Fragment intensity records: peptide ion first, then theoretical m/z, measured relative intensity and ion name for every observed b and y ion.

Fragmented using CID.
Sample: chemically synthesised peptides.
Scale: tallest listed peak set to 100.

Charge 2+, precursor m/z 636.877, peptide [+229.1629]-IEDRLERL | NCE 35
288.203 4 y2
343.254 2 b1
472.297 7 b2
493.279 5 b6^2
530.330 2 y4
571.330 100 b7^2
587.324 28 b3
686.431 15 y5
743.425 1 b4
801.458 3 y6
985.552 7 b6

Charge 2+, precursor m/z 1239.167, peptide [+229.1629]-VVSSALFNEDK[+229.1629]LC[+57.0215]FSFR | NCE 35
409.219 2 y3
428.307 6 b2
515.339 5 b3
556.288 4 y4
602.371 9 b4
673.408 15 b5
716.318 7 y5
772.890 1 y10^2
786.492 20 b6
824.969 1 b11^2
829.403 7 y6
846.424 2 y11^2
881.511 2 b12^2
902.966 4 y12^2
933.561 12 b7
938.485 2 y13^2
961.526 3 b13^2
982.001 5 y14^2
1025.517 6 y15^2
1035.061 2 b14^2
1047.604 7 b8
1075.051 7 y16^2
1078.577 5 b15^2
1152.111 8 b16^2
1176.646 16 b9
1186.660 100 y7
1291.673 62 b10
1301.687 14 y8
1430.730 7 y9
1544.773 16 y10
1648.931 9 b11
1691.841 19 y11
1762.015 8 b12
1804.925 9 y12
1875.963 6 y13
1922.046 3 b13
1962.995 5 y14

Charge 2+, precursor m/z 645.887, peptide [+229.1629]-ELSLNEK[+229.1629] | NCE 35
359.213 99 b1
376.276 67 y1
472.297 63 b2
505.318 28 y2
559.329 57 b3
619.361 63 y3
672.413 26 b4
732.445 44 y4
786.456 34 b5
819.477 100 y5
915.498 58 b6
932.561 88 y6

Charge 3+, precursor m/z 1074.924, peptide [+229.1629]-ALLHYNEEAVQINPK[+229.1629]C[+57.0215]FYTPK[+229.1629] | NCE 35
301.207 5 b1
332.721 3 b4^2
376.276 27 y1
414.291 27 b2
442.758 5 y5^2
471.274 11 b6^2
473.328 54 y2
527.375 41 b3
535.795 8 b7^2
574.376 16 y3
600.317 19 b8^2
635.835 35 b9^2
664.434 32 b4
685.369 14 b10^2
701.402 8 y7^2
737.440 16 y4
749.399 100 b11^2
805.941 5 b12^2
806.950 70 y9^2
827.498 22 b5
862.962 8 b13^2
863.492 27 y10^2
884.508 19 y5
927.521 46 y11^2
941.541 16 b6
977.055 24 y12^2
1012.574 41 y13^2
1044.539 38 y6
1090.117 14 b15^2
1141.616 14 y15^2
1170.133 5 b16^2
1198.638 43 y16^2
1199.626 27 b8
1243.667 16 b17^2
1270.663 19 b9
1280.170 59 y17^2
1325.199 51 b18^2
1348.699 81 y18^2
1369.731 27 b10
1375.722 41 b19^2
1401.797 5 y7
1405.241 19 y19^2
1424.249 8 b20^2
1461.783 11 y20^2
1497.790 43 b11
1498.849 46 y8
1610.874 19 b12
1612.892 27 y9
1724.917 30 b13
1725.976 19 y10
1854.035 8 y11
1953.103 3 y12

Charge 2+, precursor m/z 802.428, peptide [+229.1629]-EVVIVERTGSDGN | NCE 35
359.213 7 b1
458.281 7 b2
527.827 3 b7^2
557.350 10 b3
578.350 1 b8^2
650.377 2 b10^2
670.434 9 b4
706.311 4 y7
707.891 100 b11^2
736.401 4 b12^2
769.502 9 b5
835.354 2 y8
898.545 8 b6
934.422 4 y9
1047.506 6 y10
1054.646 1 b7
1146.575 6 y11
1245.643 5 y12

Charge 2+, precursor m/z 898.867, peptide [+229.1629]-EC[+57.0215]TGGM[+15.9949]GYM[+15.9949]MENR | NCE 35
289.162 20 y2
359.213 20 b1
620.291 20 b3
859.344 80 y6
881.369 100 b6
1508.573 20 b11

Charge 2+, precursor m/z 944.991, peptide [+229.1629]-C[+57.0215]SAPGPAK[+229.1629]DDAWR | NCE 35
361.198 2 y2
390.201 11 b1
432.235 59 y3
477.233 21 b2
547.262 53 y4
548.270 42 b3
594.322 1 y8^2
614.350 3 b8^2
622.833 3 y9^2
645.323 4 b4
662.289 10 y5
671.359 32 y10^2
671.863 2 b9^2
702.344 9 b5
706.878 8 y11^2
729.377 8 b10^2
750.394 11 y12^2
764.895 4 b11^2
799.397 1 b6
857.935 17 b12^2
870.434 6 b7
1019.547 3 y6
1187.637 10 y8
1227.692 6 b8
1244.658 8 y9
1341.711 93 y10
1342.719 100 b9
1412.748 11 y11
1457.746 65 b10
1499.780 14 y12
1528.783 3 b11
1714.862 11 b12

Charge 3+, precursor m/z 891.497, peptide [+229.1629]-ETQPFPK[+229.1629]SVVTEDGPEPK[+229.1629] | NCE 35
301.689 2 y3^2
359.213 5 b1
376.276 5 y1
460.260 4 b2
473.328 34 y2
588.319 13 b3
600.819 11 y9^2
602.371 3 y3
643.879 4 b7^2
685.372 3 b4
687.395 10 b8^2
699.424 8 y4
736.929 20 b9^2
756.445 53 y5
786.464 22 b10^2
832.440 14 b5
836.987 5 b11^2
871.472 8 y6
872.498 4 y12^2
901.509 4 b12^2
921.025 11 y13^2
929.493 2 b6
959.022 100 b13^2
987.533 8 b14^2
994.559 3 y14^2
1000.515 3 y7
1036.059 2 b15^2
1043.085 21 y15^2
1100.581 23 b16^2
1101.562 14 y8
1107.115 2 y16^2
1149.107 2 b17^2
1157.638 7 y17^2
1200.631 6 y9
1299.699 2 y10
1386.731 2 y11